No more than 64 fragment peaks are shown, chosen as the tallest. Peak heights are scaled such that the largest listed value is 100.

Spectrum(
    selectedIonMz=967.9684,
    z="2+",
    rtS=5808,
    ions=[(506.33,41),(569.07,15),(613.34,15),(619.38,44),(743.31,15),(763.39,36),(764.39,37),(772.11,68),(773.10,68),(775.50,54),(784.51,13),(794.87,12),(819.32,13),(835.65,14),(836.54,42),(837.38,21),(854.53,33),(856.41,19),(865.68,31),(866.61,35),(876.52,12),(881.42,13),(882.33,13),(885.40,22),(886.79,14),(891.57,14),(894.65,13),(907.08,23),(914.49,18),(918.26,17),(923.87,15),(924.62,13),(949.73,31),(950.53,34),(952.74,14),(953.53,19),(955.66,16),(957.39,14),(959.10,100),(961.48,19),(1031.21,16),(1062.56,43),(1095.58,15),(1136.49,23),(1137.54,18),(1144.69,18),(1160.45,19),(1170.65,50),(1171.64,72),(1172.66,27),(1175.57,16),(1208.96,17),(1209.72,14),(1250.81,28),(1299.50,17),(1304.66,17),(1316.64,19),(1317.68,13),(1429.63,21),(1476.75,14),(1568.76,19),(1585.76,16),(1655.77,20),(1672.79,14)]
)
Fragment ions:
* 959.10 = prec-H2O++
* 775.50 = y7
* 619.38 = y5
* 1062.56 = y10
* 506.33 = y4
* 854.53 = y16++
* 885.40 = b17++
* 1429.63 = b14
* 1655.77 = b16-NH3
* 1160.45 = b11
* 1568.76 = b15-NH3
* 856.41 = b8-NH3
* 1316.64 = b13
* 961.48 = y9
* 1304.66 = y12
* 1299.50 = b13-NH3
* 1585.76 = b15
* 1175.57 = y11
* 743.31 = b7-NH3
* 613.34 = b6-H2O
* 1672.79 = b16
* 1476.75 = y14
* 957.39 = b9-NH3
* 1317.68 = b13 M+1
Putative IDs:
1. QVAC(cam)GDELTGEGVIRSPF - confident
Formula: C82H131N23O29S
Theoretical neutral mass: 1933.9204 Da
Intensity explained: 39%
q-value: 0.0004
Protein match: Cubilin (CUBN, O60494)
Position in protein: 814-831
Taxon: Homo sapiens
Order not shown by the fragments: Q1-V2, A3-C4, G5-D6, G10-E11, G12-V13

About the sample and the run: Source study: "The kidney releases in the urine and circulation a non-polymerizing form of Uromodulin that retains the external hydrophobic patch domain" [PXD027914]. Species: Homo sapiens. Experimental condition: method: Orbitrap Fusion Lumos, chymotrypsin digest, CID. Cleaved with chymotrypsin. The experiment used CID for fragmentation. The fragment scans are low resolution (about ±0.5 m/z).